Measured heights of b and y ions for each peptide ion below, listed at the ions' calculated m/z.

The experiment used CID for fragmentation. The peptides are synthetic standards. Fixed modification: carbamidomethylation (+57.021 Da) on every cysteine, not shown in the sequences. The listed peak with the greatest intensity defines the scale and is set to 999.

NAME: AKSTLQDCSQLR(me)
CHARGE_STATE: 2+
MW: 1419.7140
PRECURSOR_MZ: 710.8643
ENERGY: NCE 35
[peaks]
200.1394=30 b2,
287.1714=60 b3,
302.2187=90 y2,
372.6980=20 b7^2,
388.2191=80 b4,
396.6871=10 y6^2,
430.2773=60 y3,
452.7133=30 b8^2,
460.7164=20 y7^2,
496.2293=70 b9^2,
501.3031=140 b5,
517.3093=230 y4,
560.2586=30 b10^2,
567.7822=30 y9^2,
611.2982=100 y10^2,
629.3617=160 b6,
675.3457=230 y11^2,
677.3399=779 y5,
744.3887=370 b7,
792.3669=789 y6,
904.4193=40 b8,
920.4254=999 y7,
991.4513=20 b9,
1033.5095=420 y8,
1119.5099=80 b10,
1134.5571=390 y9,
1221.5892=869 y10,
1232.5940=170 b11
$$$$

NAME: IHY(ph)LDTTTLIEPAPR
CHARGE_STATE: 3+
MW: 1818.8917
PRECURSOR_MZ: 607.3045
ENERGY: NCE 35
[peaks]
175.1190=10 y1,
220.6344=20 y4^2,
272.1717=40 y2,
285.1557=10 y5^2,
341.6978=70 y6^2,
343.2088=20 y3,
398.2398=60 y7^2,
412.1729=10 b6^2,
440.2616=809 y4,
448.7636=60 y8^2,
462.6968=20 b7^2,
494.1799=100 b3,
499.2875=40 y9^2,
513.2206=80 b8^2,
569.3042=899 y5,
626.3047=539 b10^2,
663.8668=20 y12^2,
682.3882=480 y6,
690.8260=999 b11^2,
722.2909=40 b5,
739.3524=40 b12^2,
774.8709=80 b13^2,
795.4723=70 y7,
823.3386=40 b6,
853.9111=50 y14^2,
896.5200=20 y8,
924.3863=20 b7,
1025.4340=50 b8,
1138.5181=100 b9,
1251.6021=20 b10
$$$$

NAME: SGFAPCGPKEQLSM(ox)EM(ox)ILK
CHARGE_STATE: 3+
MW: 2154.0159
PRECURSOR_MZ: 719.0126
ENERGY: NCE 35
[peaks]
292.1292=70 b3,
363.1663=70 b4,
498.7589=10 y8^2,
562.7881=10 y9^2,
580.2637=20 b11^2,
620.2497=20 b6,
627.3094=10 y10^2,
636.8057=50 b12^2,
649.3589=20 y5,
677.2712=10 b7,
680.3217=10 b13^2,
691.3569=30 y11^2,
739.8833=30 y12^2,
768.3940=30 y13^2,
796.3943=20 y6,
848.4094=20 y14^2,
883.4263=70 y7,
896.9357=999 y15^2,
932.4543=170 y16^2,
948.4205=30 b17^2,
996.5104=40 y8,
1004.9625=60 b18^2,
1005.9885=40 y17^2
$$$$

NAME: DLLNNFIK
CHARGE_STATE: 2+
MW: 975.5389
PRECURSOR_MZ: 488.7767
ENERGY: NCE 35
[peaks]
147.1128=60 y1,
229.1183=410 b2,
260.1969=40 y2,
342.2024=150 b3,
374.7213=100 y6^2,
407.2653=30 y3,
431.2633=30 y7^2,
456.2453=30 b4,
521.3082=70 y4,
570.2882=10 b5,
635.3511=500 y5,
717.3566=30 b6,
748.4352=999 y6,
830.4407=120 b7
$$$$

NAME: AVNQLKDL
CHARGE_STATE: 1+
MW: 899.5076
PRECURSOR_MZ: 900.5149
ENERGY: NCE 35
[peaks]
285.1557=30 b3,
375.2238=130 y3,
413.2143=110 b4,
488.3079=130 y4,
526.2984=569 b5,
616.3665=40 y5,
654.3933=110 b6,
730.4094=260 y6,
769.4203=999 b7
$$$$

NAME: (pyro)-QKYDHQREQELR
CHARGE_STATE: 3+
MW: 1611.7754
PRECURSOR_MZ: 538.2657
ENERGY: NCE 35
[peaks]
175.1190=40 y1,
240.1343=80 b2,
288.2030=450 y2,
403.1976=60 b3,
415.7276=150 y6^2,
417.2456=30 y3,
470.2252=120 b7^2,
479.7569=250 y7^2,
518.2245=350 b4,
545.3042=40 y4,
548.2863=999 y8^2,
598.7758=40 b9^2,
605.7998=220 y9^2,
655.2834=210 b5,
663.2971=340 b10^2,
674.3468=60 y5,
687.3315=330 y10^2,
719.8391=40 b11^2,
783.3420=40 b6
$$$$